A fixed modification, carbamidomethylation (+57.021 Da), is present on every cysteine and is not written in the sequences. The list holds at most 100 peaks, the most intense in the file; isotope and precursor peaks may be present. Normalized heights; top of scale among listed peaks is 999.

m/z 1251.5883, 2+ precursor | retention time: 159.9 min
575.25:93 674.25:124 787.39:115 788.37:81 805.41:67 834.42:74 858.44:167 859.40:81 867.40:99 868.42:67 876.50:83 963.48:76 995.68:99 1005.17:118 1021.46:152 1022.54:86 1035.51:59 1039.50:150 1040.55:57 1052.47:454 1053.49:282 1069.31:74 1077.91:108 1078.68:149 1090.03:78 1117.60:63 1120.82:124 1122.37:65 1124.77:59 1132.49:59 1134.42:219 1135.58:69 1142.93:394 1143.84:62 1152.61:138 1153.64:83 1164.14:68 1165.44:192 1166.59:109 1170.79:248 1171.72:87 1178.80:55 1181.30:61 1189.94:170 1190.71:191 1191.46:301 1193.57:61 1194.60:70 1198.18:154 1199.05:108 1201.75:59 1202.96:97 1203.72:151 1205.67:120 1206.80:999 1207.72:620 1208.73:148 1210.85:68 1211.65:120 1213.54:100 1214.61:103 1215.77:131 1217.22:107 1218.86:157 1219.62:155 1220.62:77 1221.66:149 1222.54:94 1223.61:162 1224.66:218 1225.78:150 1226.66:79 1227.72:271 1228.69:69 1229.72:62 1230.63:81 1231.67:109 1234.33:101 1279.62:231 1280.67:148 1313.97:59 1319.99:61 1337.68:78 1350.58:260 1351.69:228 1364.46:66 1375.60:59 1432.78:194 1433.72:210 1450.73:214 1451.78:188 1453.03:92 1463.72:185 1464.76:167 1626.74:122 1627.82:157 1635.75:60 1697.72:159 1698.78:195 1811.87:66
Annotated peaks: 575.25 b5-H2O | 674.25 b6-H2O | 787.39 b7-H2O | 805.41 b7 | 858.44 b8-H2O | 867.40 y7 | 868.42 y7 iso1 | 876.50 b8 | 1021.46 b9-H2O | 1035.51 y9-NH3 | 1039.50 b9 | 1040.55 b9 iso1 | 1052.47 y9 | 1053.49 y9 iso1 | 1142.93 b20²⁺ | 1152.61 b10 | 1153.64 b10 iso1 | 1165.44 y10 | 1166.59 y10 iso1 | 1205.67 b11-H2O | 1223.61 b11 | 1279.62 y11 | 1280.67 y11 iso1 | 1337.68 b12 | 1350.58 y12 | 1351.69 y12 iso1 | 1432.78 b13-H2O | 1433.72 b13-NH3 | 1450.73 b13 | 1451.78 b13 iso1 | 1463.72 y13 | 1464.76 y13 iso1 | 1626.74 y14 | 1635.75 b15 | 1697.72 y15 | 1698.78 y15 iso1
Candidate: EQGYDVIAYLANIGQKEDFEEA - 99%
Modified residues: none
Monoisotopic mass: 2501.1598 Da
Error: +0.9 ppm
Matched intensity: 41%
Organism: Homo sapiens
Observed mass: 2501.162 Da
Stretches of unproven order: E1-I7, G14-Q15, K16-E20, E21-A22

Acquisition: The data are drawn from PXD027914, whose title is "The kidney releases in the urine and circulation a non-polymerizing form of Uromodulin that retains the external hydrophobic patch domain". Sample source (organism): Homo sapiens. Recorded for this sample: method: Orbitrap Fusion Lumos, trypsin digest, CID. Digest: trypsin. MS/MS fragmentation: CID. Fragments were measured at unit resolution, so match them within 0.5 m/z.